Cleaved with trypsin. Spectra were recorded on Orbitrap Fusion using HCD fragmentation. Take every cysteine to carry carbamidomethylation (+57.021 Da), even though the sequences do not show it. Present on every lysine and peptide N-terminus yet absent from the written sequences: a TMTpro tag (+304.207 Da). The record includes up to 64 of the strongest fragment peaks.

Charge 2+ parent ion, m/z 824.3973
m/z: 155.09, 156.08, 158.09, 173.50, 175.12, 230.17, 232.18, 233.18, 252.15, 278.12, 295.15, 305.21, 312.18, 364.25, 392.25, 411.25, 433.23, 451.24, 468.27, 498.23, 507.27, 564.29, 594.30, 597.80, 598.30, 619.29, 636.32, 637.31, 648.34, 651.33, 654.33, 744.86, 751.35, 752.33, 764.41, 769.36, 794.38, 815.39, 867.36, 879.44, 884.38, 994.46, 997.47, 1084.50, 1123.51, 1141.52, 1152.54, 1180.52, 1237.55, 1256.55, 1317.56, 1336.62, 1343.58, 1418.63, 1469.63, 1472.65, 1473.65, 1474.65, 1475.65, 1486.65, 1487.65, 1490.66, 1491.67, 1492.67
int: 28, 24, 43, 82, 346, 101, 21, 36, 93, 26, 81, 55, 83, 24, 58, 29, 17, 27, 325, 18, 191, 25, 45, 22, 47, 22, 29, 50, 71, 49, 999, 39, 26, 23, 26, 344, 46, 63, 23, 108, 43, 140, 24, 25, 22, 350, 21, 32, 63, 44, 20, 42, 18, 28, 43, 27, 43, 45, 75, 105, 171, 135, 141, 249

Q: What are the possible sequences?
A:
#1 SDGSLDDGEGVHR [high]

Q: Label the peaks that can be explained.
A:
- y1, 175.12
- y2, 312.18
- y3, 411.25
- y4, 468.27
- y6, 654.33
- y7, 769.36
- y8, 884.38
- y9, 997.47
- y10, 1084.50
- y11, 1141.52
- y12, 1256.55
- b1, 392.25
- b2, 507.27
- b3, 564.29
- b4, 651.33
- b5, 764.41
- b6, 879.44
- b7, 994.46
- b9, 1180.52
- b10, 1237.55
- b11, 1336.62
- y1-NH3, 158.09
- y2-NH3, 295.15
- y4-NH3, 451.24
- y6-H2O, 636.32
- y6-NH3, 637.31
- y7-H2O, 751.35
- y7-NH3, 752.33
- y8-NH3, 867.36
- y11-H2O, 1123.51
- a1, 364.25
- a9, 1152.54
- prec-H2O^2, 815.39
- whole tag, 305.21

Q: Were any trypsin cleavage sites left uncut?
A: No.

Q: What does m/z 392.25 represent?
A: The annotation at m/z 392.25 is b1, which stands for the first residue (S), charge 1+.

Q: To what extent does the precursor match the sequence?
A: The expected m/z is 824.3983, making the error -1.2 ppm.